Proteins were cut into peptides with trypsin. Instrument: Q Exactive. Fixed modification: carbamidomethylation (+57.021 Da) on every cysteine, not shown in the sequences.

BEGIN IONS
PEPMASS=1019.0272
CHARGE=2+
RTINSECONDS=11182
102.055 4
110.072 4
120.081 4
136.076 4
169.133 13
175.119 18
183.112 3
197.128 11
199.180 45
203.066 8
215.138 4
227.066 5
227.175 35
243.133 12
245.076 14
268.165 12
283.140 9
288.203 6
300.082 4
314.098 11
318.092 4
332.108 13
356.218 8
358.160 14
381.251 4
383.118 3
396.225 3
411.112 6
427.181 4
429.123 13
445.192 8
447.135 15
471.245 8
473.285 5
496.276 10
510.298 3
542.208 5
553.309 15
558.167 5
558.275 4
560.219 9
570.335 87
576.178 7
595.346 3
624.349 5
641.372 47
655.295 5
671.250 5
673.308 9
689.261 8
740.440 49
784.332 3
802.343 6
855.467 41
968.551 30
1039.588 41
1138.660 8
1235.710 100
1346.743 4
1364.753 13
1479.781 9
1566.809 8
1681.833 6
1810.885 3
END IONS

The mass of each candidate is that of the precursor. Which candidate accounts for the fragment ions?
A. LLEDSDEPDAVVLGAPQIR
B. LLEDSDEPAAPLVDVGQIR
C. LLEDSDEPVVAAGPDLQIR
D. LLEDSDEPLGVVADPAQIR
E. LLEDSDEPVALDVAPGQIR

Answer: E (LLEDSDEPVALDVAPGQIR). The matched b and y ions number 16 for A, 16 for B, 16 for C, 16 for D and 22 for E.

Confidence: 99%
Interpreted peaks:
102.055: immonium E
169.133: int(PV-CO)
175.119: y1+
197.128: int(PV)
199.180: a2+
203.066: int(DS)
215.138: int(LE-CO)
227.066: int(ED-H2O)
227.175: b2+
243.133: int(LE)
245.076: int(ED)
268.165: int(PVA)
283.140: int(PGQ)
288.203: y2+
300.082: int(DSD-H2O)
314.098: int(EDS-H2O)
318.092: int(DSD)
332.108: int(EDS)
356.218: b3+
358.160: int(LED)
381.251: int(PVAL)
396.225: int(PGQI)
445.192: int(LEDS)
447.135: int(EDSD)
471.245: b4+
473.285: y4+
496.276: int(PVALD)
553.309: y5-NH3+
558.275: b5+
570.335: y5+
595.346: int(PVALDV)
624.349: y6-NH3+
641.372: y6+
655.295: b6-H2O+
673.308: b6+
740.440: y7+
784.332: b7-H2O+
802.343: b7+
855.467: y8+
968.551: y9+
1039.588: y10+
1138.660: y11+
1235.710: y12+
1346.743: y13-H2O+
1364.753: y13+
1479.781: y14+
1566.809: y15+
1681.833: y16+
1810.885: y17+